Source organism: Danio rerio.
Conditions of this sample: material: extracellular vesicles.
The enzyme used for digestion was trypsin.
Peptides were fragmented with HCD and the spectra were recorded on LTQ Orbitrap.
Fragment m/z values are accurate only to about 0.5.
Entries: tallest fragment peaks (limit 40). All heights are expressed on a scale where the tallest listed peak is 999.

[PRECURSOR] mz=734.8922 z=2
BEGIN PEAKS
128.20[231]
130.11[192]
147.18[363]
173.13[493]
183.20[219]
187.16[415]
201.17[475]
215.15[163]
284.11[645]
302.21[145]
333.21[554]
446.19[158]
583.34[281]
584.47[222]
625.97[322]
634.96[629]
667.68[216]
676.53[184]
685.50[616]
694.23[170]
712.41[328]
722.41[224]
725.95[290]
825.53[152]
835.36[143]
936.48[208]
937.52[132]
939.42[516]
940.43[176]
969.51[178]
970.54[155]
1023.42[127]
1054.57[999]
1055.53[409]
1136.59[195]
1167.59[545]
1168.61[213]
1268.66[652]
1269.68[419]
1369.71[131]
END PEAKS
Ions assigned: 147.18 y1, 333.21 y2, 446.19 y3, 583.34 y4, 712.41 y5, 825.53 y6, 939.42 y7, 1054.57 y8, 1167.59 y9, 1268.66 y10, 634.96 y10^2, 1369.71 y11, 685.50 y11^2, 201.17 b2, 302.21 b3, 1023.42 b9, 1136.59 b10, 130.11 y1-17, 676.53 y11-18^2, 183.20 b2-18, 284.11 b3-18, 173.13 a2, 725.95 precursor-18^2, 940.43 y7 iso1, 1055.53 y8 iso1, 1168.61 y9 iso1, 1269.68 y10 iso1
Candidate: VTTLDNLEHLWK 99%
Modified residues: none
Chemical formula: C67H105N17O20
Calculated monoisotopic mass: 1467.7722 Da
Precursor error: -1.6 ppm
Matched intensity: 78%
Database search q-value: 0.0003
Protein: Vitellogenin 3, phosvitinless isoform X1 (vtg3, A0AC58GPD5)
Species: Danio rerio
Order not shown by the fragments: none